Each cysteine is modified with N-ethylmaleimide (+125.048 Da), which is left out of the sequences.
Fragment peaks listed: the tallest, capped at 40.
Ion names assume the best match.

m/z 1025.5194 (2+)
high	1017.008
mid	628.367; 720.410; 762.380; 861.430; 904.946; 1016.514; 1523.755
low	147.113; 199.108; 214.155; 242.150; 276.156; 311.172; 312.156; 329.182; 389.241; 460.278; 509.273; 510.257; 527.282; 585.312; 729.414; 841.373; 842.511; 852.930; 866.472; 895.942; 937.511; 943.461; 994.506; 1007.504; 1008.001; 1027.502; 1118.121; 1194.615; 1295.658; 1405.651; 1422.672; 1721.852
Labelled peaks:
- p-NH3++, 1017.008
- p-H2O++, 1016.514
- y14++, 762.380
- y16++, 861.430
- y17++, 904.946
- y14, 1523.755
- y6, 628.367
- b2, 242.150
- y16, 1721.852
- y7, 729.414
- y12, 1295.658
- y9, 937.511
- b5, 527.282
- y8, 866.472
- b3, 329.182
- a2, 214.155
- y4, 460.278
- b13, 1422.672
- b18-H2O++, 943.461
- y17-H2O++, 895.942
- b13-NH3, 1405.651
- b5-H2O, 509.273
- y2, 276.156
- y3, 389.241
- y11, 1194.615
- b3-NH3, 312.156
- int. PT, 199.108
- b5-NH3, 510.257
- y1, 147.113
- b3-H2O, 311.172
Candidates:
1. QLSPTPMTQEAHTPAALEK, probability 99%
Modified residues: none
Formula: C88H144N24O30S
Theoretical neutral mass: 2049.0201 Da
Mass error: +2.0 ppm
Bonds covered: 13 of 18
Residues the ladder does not order: Q1-L2, P4-T5, P6-M7, Q9-E10, P14-A15

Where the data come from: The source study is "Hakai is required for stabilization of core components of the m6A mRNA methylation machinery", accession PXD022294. The sample was taken from Drosophila melanogaster. The peptides come from proteins digested with trypsin. Measured on Q Exactive Plus (HCD).